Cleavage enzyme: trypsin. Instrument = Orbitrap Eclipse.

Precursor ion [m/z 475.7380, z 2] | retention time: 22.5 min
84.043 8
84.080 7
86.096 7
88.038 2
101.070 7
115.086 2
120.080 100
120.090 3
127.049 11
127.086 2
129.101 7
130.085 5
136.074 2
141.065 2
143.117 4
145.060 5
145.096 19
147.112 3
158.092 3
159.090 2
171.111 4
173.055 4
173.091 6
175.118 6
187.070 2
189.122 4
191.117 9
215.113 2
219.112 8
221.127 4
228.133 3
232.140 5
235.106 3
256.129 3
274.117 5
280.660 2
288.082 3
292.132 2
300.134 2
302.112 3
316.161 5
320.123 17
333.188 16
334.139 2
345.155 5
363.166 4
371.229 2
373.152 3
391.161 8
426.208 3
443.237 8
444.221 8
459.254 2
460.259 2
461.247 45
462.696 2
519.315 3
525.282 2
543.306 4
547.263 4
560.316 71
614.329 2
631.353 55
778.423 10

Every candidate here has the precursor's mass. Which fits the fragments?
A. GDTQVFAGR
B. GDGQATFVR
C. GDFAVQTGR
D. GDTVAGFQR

C - GDFAVQTGR.

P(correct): 0.99
Ion assignments: 84.043 [immonium Q-NH3] | 88.038 [immonium D] | 101.070 [immonium Q] | 120.080 [immonium F] | 143.117 [int AV-CO] | 145.060 [a(2)] | 158.092 [y(1)-NH3] | 171.111 [int AV] | 173.055 [b(2)] | 175.118 [y(1)] | 191.117 [int FA-CO] | 215.113 [y(2)-NH3] | 219.112 [int FA] | 228.133 [int VQ] | 232.140 [y(2)] | 280.660 [y(5)++] | 292.132 [a(3)] | 302.112 [b(3)-H2O] | 316.161 [y(3)-NH3] | 320.123 [b(3)] | 333.188 [y(3)] | 334.139 [int DFA] | 363.166 [a(4)] | 373.152 [b(4)-H2O] | 391.161 [b(4)] | 443.237 [y(4)-H2O] | 444.221 [y(4)-NH3] | 461.247 [y(4)] | 560.316 [y(5)] | 614.329 [y(6)-NH3] | 631.353 [y(6)] | 778.423 [y(7)]